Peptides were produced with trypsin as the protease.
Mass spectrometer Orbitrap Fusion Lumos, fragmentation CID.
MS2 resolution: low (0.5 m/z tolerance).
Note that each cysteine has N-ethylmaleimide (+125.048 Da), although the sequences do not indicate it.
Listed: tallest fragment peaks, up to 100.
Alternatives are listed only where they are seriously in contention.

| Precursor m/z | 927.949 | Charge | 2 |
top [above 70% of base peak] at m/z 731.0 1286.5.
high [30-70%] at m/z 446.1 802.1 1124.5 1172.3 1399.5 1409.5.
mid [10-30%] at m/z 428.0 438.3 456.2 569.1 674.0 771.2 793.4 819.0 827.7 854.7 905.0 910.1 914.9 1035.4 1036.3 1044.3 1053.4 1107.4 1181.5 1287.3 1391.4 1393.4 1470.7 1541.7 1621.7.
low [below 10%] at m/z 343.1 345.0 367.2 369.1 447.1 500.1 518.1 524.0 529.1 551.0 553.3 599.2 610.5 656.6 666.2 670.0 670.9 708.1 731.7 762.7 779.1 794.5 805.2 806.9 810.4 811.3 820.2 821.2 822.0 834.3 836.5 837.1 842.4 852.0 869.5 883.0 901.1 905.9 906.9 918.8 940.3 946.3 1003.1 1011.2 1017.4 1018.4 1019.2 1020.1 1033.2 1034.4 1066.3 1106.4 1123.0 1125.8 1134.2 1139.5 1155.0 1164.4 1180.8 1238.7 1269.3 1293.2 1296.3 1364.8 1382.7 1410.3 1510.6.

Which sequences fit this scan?
EAIAAINQELAGCPDSK
Confidence: secure
Other possibilities: none in contention

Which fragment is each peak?
367.2 b4-H2O+, 428.0 a5+ or y4-H2O+, 438.3 b5-H2O+, 446.1 y4+, 447.1 y4+ 13C, 456.2 b5+, 551.0 b6-H2O+, 569.1 b6+, 666.2 b7-NH3+, 674.0 y5+, 731.0 y6+, 771.2 y14++, 793.4 b8-H2O+, 794.5 b8-H2O+ 13C, 802.1 y7+, 811.3 b8+, 827.7 y15++, 918.8 precursor-H2O++, 940.3 b9+, 1035.4 b10-H2O+, 1036.3 b10-NH3+, 1044.3 y9+, 1053.4 b10+, 1106.4 b11-H2O+, 1107.4 b11-NH3+, 1124.5 b11+, 1164.4 b12-NH3+, 1172.3 y10+, 1181.5 b12+, 1286.5 y11+, 1287.3 y11+ 13C, 1391.4 b13-H2O+, 1399.5 y12+, 1409.5 b13+, 1470.7 y13+, 1541.7 y14+, 1621.7 b15+

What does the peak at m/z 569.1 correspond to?
For m/z 569.1, the assignment is b6+: the first 6 residues (EAIAAI), charge 1+.

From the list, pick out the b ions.
b5, b6, b8, b9, b10, b11, b12, b13 and b15.

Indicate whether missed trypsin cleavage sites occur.
No site was missed.

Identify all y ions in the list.
y4, y5, y6, y7, y9, y10, y11, y12, y13, y14 and y15.